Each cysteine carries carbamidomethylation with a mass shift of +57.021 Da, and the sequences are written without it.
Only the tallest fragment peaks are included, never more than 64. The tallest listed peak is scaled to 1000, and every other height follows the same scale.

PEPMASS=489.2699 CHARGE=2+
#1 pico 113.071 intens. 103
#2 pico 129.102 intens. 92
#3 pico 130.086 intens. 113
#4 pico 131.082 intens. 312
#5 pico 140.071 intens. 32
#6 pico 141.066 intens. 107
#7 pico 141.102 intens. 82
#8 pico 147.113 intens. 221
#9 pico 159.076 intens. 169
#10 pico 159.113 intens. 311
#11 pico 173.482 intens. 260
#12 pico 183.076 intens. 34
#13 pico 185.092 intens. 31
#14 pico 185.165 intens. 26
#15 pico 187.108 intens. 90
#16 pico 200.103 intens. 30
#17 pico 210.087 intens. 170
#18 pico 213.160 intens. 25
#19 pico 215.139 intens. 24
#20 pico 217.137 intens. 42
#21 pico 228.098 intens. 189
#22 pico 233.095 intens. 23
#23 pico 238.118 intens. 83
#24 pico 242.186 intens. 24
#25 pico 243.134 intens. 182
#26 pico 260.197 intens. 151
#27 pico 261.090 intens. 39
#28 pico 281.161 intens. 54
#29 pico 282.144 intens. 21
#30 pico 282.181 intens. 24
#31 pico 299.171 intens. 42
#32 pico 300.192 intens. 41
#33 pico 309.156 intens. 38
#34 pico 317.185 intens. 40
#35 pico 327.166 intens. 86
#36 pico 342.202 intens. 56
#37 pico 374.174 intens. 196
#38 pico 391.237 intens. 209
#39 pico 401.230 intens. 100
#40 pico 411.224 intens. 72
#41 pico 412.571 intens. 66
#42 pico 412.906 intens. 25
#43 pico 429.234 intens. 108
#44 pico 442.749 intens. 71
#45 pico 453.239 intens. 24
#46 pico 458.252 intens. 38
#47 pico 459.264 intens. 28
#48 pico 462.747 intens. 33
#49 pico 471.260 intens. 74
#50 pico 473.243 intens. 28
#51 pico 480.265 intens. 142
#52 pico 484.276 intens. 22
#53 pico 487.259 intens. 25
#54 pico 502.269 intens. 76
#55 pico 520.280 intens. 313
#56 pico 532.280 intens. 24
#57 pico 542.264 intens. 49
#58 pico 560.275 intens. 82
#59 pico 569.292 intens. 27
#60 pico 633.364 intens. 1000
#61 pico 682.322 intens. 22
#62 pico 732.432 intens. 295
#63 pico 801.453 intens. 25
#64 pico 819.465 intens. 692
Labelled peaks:
147.11 y1 +K
260.20 y2 +I
391.24 y3 +M
520.28 y4 +E
633.36 y5 +L
317.19 y5++
732.43 y6 +V
819.47 y7 +S
159.08 b2 +GT
129.10 y1-H2O
130.09 y1-NH3
242.19 y2-H2O
502.27 y4-H2O
801.45 y7-H2O
401.23 y7-H2O++
141.07 b2-H2O
228.10 b3-H2O
327.17 b4-H2O
569.29 b6-H2O
131.08 a2
480.27 p-H2O++
159.11 SV-CO internal
185.17 VL-CO internal
187.11 SV internal
213.16 VL internal
215.14 LE-CO internal
233.10 EM-CO internal
243.13 LE internal
261.09 EM internal
282.18 SVL-H2O internal
300.19 SVL internal
342.20 VLE internal
374.17 LEM internal
429.23 SVLE internal
473.24 VLEM internal
487.26 LEMI internal
Candidate peptides:
#1 GTSVLEMIK (confidence 99%)
Modifications: none
Calculated mass: 976.5263 Da
Error: -1.1 ppm
Share of listed intensity explained: 77%

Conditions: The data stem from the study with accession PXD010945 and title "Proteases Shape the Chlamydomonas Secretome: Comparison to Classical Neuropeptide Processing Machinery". Material from Chlamydomonas reinhardtii was analysed. Peptides were generated by digestion with trypsin. Spectra were recorded on Orbitrap Fusion using HCD fragmentation.